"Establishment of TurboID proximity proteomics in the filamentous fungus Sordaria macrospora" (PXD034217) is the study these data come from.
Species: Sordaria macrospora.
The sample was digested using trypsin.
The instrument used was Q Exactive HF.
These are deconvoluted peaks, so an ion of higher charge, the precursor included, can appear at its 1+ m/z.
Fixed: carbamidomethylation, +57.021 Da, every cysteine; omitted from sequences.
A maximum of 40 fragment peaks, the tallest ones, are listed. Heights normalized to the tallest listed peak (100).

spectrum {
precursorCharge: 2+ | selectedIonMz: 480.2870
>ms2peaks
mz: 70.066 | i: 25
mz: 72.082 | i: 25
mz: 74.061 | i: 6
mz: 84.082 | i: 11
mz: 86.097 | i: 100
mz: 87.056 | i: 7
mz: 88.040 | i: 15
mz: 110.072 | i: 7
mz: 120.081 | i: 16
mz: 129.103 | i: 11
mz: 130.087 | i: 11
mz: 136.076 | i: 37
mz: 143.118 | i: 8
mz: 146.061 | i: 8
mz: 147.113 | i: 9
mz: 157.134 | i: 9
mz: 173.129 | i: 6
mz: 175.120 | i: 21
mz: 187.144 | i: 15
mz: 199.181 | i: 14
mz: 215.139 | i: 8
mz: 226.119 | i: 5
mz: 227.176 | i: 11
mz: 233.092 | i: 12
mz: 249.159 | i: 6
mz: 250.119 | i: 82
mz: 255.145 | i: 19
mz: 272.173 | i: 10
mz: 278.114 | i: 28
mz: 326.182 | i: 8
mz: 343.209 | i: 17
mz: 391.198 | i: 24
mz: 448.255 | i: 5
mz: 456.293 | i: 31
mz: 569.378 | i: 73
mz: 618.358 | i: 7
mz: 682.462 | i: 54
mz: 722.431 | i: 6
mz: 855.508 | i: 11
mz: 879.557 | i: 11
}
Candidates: {"NYILLAPR": 0.99}
Mods: none; Precursor error: -0.6 ppm; Matched intensity: 71%; Bond coverage: 6 of 7; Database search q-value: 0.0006; Measured neutral mass: 958.559 Da; Residues whose order the peaks leave open: N1-Y2
What each peak is: {"86.097": "imm(L/I)", "250.119": "a2", "569.378": "y5", "682.462": "y6", "136.076": "imm(Y)", "456.293": "y4", "278.114": "b2", "70.066": "imm(P)", "391.198": "b3", "175.120": "y1", "255.145": "y2-NH3", "343.209": "y3", "199.181": "internal IL-CO", "227.176": "internal IL", "272.173": "y2", "326.182": "y3-NH3", "87.056": "a1"}